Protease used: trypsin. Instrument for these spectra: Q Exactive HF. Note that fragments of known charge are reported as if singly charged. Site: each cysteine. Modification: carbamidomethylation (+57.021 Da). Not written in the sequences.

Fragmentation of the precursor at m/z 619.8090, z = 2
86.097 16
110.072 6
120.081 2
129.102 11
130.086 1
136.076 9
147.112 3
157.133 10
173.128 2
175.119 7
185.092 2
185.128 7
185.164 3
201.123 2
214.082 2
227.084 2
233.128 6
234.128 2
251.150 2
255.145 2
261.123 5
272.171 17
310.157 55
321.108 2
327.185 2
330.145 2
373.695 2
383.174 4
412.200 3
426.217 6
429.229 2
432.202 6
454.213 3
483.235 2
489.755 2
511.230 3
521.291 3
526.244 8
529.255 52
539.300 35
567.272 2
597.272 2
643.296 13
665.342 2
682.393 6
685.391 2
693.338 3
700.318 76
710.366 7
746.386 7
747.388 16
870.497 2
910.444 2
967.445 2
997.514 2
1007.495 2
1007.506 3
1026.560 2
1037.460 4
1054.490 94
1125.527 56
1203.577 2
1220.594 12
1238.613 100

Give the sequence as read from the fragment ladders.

The 2+ precursor ion, m/z 619.8090, has neutral mass 1237.603 Da.

y series, read from the C-terminus, beginning at water plus a proton (19.018):
y1 175.119: +156.101 = R
y2 272.171: +97.052 = P
y3 432.202: +160.031 = C(+57.02)
y4 529.255: +97.053 = P
y5 643.296: +114.041 = N
y6 700.318: +57.022 = G
y7 1054.490: +354.172 = K(+226.08)
y8 1125.527: +71.037 = A
Final y -> MH+: 113.08 = L/I

b ions, from the N-terminus, starting at a proton (1.007):
b2 185.128: +184.121 = a gap that could be A + L/I
b3 539.300: +354.172 = K(+226.08)
b5 710.366: +171.066 = a gap that could be G + N
b7 967.445: +257.079 = a gap that could be C(+57.02) + P
Spacing between the final b ion and MH+ minus water: 253.16 = a gap that could be P + R

So the match is IAK(+226.08)GNPCPR, and its mass works out to 1237.606 Da. These steps cannot tell L from I.

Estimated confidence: good, 90%
Labelled peaks: 175.12 y1, 272.17 y2, 432.20 y3, 529.26 y4, 643.30 y5, 700.32 y6, 1054.49 y7, 1125.53 y8, 185.13 b2, 539.30 b3, 710.37 b5, 967.45 b7, 255.15 y2-NH3, 1037.46 y7-NH3, 521.29 b3-H2O, 693.34 b5-NH3, 157.13 a2, 1238.61 parent, 412.20 int(K(+226.08)G), 426.22 int(AK(+226.08)), 483.24 int(AK(+226.08)G), 526.24 int(K(+226.08)GN), 86.10 immonium L/I